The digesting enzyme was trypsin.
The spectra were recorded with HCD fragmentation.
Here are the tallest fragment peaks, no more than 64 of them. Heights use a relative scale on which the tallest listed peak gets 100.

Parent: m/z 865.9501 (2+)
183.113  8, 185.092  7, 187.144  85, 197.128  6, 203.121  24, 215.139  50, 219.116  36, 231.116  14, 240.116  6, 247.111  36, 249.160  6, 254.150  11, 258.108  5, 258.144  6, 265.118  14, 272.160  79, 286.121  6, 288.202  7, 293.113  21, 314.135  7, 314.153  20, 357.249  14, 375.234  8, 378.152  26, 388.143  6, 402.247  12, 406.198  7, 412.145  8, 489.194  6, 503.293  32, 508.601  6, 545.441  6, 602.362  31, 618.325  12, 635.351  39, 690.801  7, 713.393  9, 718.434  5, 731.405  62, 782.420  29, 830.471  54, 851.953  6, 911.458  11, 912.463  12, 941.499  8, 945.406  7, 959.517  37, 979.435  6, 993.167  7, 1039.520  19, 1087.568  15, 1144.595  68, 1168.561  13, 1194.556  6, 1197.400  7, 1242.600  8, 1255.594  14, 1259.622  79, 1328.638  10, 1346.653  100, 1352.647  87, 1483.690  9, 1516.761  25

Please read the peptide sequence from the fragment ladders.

Precursor m/z = 865.9501, charge = 2+, neutral mass = 1729.886 Da.

From a start of water plus a proton (19.018), the y ions read from the C-terminal end:
y2 288.202: +269.184 = possibly L/I + R (order not shown)
y3 402.247: +114.045 = N
y4 503.293: +101.046 = T
y5 602.362: +99.069 = V
y6 731.405: +129.043 = E
y7 830.471: +99.066 = V
y8 959.517: +129.046 = E
y9 1087.568: +128.051 = Q
y10 1144.595: +57.027 = G
y11 1259.622: +115.027 = tentatively D
y12 1346.653: +87.031 = S
y14 1516.761: +170.108 = possibly A + V, or G + L/I (order not shown)
Beyond the last y ion, up to the whole peptide (MH+): 214.13 = possibly L/I + T (order not shown)

b series from the N-terminal end, starting value H+ (1.007):
b2 215.139: +214.132 = possibly L/I + T (order not shown)
b3 272.160: +57.021 = G

b 272.160 plus y 1346.653 differs from the neutral mass plus two protons by 113.09 = L/I

So far the sequence reads [214.132]GLS[115.027]GQEVEVTN[269.184], with masses in place of the unread parts. Leu and Ile weigh the same, so both are written L.

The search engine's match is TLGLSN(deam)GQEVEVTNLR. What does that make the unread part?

Gap 214.132 -> TL (214.132)
Gap 115.027 -> N(deam) (115.027)
Gap 269.184 -> LR (269.185)
The peptide's calculated mass is 1729.885 Da.

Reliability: 99%
Explained peaks: {"a2": 187.144, "b2-H2O": 197.128, "b2": 215.139, "b3-H2O": 254.150, "internal QE": 258.108, "internal GLS": 258.144, "b3": 272.160, "y2": 288.202, "internal SN(deam)GQ": 388.143, "y3": 402.247, "y4": 503.293, "y5": 602.362, "y6-H2O": 713.393, "y6": 731.405, "y7": 830.471, "y8-H2O": 941.499, "y8": 959.517, "y9": 1087.568, "y10": 1144.595, "y11-NH3": 1242.600, "y11": 1259.622, "y12-H2O": 1328.638, "y12": 1346.653, "y14": 1516.761}